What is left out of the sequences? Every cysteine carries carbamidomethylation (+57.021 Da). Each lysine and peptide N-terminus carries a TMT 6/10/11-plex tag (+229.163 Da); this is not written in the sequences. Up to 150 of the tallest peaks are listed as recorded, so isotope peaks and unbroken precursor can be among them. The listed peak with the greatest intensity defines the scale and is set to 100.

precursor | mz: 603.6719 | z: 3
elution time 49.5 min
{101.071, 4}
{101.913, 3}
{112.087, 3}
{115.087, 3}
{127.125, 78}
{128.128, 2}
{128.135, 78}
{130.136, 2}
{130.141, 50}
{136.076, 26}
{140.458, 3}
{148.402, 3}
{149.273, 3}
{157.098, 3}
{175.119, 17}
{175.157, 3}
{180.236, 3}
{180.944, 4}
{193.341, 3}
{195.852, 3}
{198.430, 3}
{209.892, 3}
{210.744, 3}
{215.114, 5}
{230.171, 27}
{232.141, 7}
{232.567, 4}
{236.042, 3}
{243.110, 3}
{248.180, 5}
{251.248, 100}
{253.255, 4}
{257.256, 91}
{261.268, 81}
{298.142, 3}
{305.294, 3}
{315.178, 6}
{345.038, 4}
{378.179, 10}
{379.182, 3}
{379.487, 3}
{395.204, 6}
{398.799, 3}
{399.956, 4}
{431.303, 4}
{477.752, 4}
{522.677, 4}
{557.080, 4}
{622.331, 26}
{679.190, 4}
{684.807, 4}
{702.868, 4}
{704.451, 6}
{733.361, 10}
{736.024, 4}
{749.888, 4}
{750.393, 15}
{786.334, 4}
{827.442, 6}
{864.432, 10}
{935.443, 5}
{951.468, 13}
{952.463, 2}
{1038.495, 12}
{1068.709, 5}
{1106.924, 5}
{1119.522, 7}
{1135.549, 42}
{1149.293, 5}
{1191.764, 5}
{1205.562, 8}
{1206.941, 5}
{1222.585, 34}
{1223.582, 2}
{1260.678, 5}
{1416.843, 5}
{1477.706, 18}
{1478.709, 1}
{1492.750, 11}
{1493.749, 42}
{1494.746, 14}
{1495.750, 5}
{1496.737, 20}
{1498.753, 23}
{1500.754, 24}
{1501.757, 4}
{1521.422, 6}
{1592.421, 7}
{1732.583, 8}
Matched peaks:
- 128.14: tag reporter
- 127.13: tag reporter
- 130.14: tag reporter
- 1135.55: y11
- 1222.59: y12
- 230.17: tag ion
- 136.08: Y immonium
- 622.33: y6
- 175.12: y1
- 750.39: y7
- 951.47: y9
- 1038.50: y10
- 378.18: y3-NH3
- 864.43: y8
- 733.36: y7-NH3
- 1205.56: y12-NH3
- 232.14: y2
- 395.20: y3
- 215.11: y2-NH3
- 101.07: Q immonium
- 243.11: QGG internal
- 379.18: y3-NH3 iso1
- 112.09: R-NH3 immonium
- 130.14: tag reporter
- 128.13: tag reporter
- 952.46: y9 iso1
- 1223.58: y12 iso1
What it could be: {"KSPSSNQGGLYGR": "very high"}
Formula: C72[13C]8H131N21[15N]2O24
Intensity explained: 44%

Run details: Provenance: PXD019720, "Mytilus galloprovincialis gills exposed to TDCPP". The sample material stems from Mytilus galloprovincialis. Recorded for this sample: run type: fraction series; material: gills; mixed conditions: control, solvent control (acetone) and TDCPP 10 µg/L at 7 and 28 days; extract: high pH reversed-phase peptide fraction; fraction: fraction 7. Digestion was done with trypsin. Mass spectrometer: LTQ Orbitrap Elite.